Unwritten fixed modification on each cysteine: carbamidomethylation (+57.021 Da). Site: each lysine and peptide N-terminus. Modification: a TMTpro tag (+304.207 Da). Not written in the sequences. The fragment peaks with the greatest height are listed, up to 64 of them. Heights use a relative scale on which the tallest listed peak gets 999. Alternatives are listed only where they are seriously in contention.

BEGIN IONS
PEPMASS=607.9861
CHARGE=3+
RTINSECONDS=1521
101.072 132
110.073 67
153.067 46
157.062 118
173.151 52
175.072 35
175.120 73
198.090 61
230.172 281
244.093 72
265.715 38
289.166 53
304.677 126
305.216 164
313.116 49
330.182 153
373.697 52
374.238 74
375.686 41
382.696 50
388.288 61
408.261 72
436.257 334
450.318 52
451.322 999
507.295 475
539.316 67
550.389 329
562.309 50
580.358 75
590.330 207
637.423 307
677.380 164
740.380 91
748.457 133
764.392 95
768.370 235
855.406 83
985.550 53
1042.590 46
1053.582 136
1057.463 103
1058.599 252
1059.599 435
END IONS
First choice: MATCSSDQSVK
Assignment confidence: high, 99%
Molecular formula: C62[13C]14H130N16[15N]4O26S2
Precursor mass error: +5.9 ppm
Intensity explained: 60%
Backbone bonds with an ion: 8 of 10
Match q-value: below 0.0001
Protein: Nucleoporin SEH1 (Seh1l, Q8R2U0)
Residues: 27-37
Peak labels: {"y1": 451.32, "y2": 550.39, "y3": 637.42, "b1": 436.26, "b2": 507.30, "b4": 768.37, "b5": 855.41, "b7": 1057.46, "y4-NH3": 748.46, "y4-H2O 2+": 374.24, "b3-H2O": 590.33, "a1": 408.26, "a4": 740.38, "internal-SS-H2O": 157.06, "internal-SS": 175.07, "internal-DQ": 244.09, "imm Q": 101.07, "cleaved tag": 305.22}

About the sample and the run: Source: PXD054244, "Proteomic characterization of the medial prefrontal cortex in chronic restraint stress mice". Organism of origin: Mus musculus. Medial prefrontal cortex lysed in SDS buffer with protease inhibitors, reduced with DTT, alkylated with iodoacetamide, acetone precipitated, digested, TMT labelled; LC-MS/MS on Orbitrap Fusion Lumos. Experimental condition: material: medial prefrontal cortex. Cleaved with trypsin. Run on Orbitrap Fusion Lumos.